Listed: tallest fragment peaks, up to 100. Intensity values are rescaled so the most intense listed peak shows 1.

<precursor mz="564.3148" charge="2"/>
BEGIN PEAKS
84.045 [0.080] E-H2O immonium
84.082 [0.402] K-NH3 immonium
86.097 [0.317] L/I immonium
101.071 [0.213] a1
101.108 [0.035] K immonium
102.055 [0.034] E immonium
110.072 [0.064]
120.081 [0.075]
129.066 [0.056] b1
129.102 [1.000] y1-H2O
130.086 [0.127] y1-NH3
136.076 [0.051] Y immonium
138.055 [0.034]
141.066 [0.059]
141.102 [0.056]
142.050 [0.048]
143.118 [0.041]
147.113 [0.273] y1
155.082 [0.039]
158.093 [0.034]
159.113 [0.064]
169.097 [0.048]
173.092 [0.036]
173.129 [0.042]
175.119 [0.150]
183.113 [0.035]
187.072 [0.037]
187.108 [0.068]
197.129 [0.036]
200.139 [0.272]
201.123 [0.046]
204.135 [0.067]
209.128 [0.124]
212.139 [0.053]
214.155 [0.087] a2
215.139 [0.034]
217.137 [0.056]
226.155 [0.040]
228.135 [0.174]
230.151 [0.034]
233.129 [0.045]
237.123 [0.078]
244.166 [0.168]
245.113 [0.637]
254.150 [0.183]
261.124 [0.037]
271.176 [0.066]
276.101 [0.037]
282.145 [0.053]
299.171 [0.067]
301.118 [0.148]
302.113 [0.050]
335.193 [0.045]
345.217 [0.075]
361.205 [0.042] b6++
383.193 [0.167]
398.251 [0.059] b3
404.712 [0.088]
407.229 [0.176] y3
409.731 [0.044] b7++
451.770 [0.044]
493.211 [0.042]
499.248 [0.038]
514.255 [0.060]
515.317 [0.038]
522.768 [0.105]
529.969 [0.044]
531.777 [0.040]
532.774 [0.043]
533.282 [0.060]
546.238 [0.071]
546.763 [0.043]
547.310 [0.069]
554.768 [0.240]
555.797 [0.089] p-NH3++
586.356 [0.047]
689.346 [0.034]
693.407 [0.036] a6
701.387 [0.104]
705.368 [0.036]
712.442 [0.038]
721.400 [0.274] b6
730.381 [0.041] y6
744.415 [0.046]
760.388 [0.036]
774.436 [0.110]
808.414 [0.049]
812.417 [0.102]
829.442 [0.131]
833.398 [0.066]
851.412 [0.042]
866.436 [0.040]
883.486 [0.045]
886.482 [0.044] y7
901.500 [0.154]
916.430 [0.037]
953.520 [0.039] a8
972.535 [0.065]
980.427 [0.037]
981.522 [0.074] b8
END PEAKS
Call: [Carbamidomethyl]-AIRPPEPYK
Conf.: uncertain
Also possible: nothing close

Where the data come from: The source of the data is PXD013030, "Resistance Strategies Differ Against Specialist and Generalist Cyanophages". Enzymatic digestion was performed using trypsin. Measured on Q Exactive (HCD).